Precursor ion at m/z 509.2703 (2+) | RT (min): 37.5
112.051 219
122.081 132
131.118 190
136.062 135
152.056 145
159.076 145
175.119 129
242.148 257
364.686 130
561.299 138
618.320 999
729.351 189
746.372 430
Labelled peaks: 175.119 [y1+], 561.299 [y5+], 618.320 [y6+], 746.372 [y7+], 159.076 [b2+], 729.351 [y7-NH3+], 364.686 [y7-H2O++], 242.148 [internal LQ]
Best match: SALQGLSGER
Est. probability: 99%
PTMs: none; Chemical formula: C41H72N14O16; Mass error: +1.0 ppm; Intensity explained: 75%; Bond coverage: 5 of 9; Protein match: Beta-ketoadipate enol-lactone hydrolase, putative (VC_0522, Q9KUJ8); Protein positions: 175-184; Taxon: Vibrio cholerae; Observed mass: 1016.526 Da; Order not shown by the fragments: S1-A2, L6-E9

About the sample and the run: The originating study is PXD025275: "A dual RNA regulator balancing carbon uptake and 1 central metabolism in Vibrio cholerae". Taxon: Vibrio cholerae O1 biovar El Tor str. N16961. The sample: material: cell lysate immunoprecipitate; genotype: wild type with empty vector control; treatment: anti-FLAG pull-down; medium: LB; time: mid-log phase. Peptides were produced with trypsin as the protease. Instrument: Q Exactive Plus, HCD.